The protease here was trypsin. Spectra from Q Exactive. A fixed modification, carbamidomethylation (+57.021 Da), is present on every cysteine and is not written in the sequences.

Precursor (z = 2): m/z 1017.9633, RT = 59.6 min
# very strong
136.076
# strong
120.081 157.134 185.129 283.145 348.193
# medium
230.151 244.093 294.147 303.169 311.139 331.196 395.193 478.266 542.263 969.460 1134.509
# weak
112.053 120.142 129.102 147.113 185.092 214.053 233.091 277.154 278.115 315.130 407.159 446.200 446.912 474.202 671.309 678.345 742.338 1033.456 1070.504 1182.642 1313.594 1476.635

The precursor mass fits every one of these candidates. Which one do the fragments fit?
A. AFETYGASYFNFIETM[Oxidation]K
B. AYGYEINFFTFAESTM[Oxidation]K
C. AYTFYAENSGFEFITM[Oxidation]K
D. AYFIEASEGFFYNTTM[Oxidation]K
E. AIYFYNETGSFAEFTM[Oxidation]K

Candidate E. b and y ions that find a matching peak: 3 for A, 3 for B, 3 for C, 3 for D and 10 for E.

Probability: 99%
Peak annotations: 120.081 imm(F), 129.102 y1-H2O, 136.076 imm(Y), 147.113 y1, 157.134 a2, 185.129 b2, 230.151 y2-CH4SO, 244.093 internal NE, 277.154 internal IY, 278.115 internal YN, 283.145 internal YF-CO, 294.147 y2, 311.139 internal YF, 331.196 y3-CH4SO, 348.193 b3, 395.193 y3, 474.202 internal YFY, 478.266 y4-CH4SO, 542.263 y4, 671.309 y5, 678.345 y6-CH4SO, 742.338 y6, 969.460 y9-CH4SO, 1033.456 y9, 1134.509 y10, 1313.594 y12-CH4SO, 1476.635 b13-NH3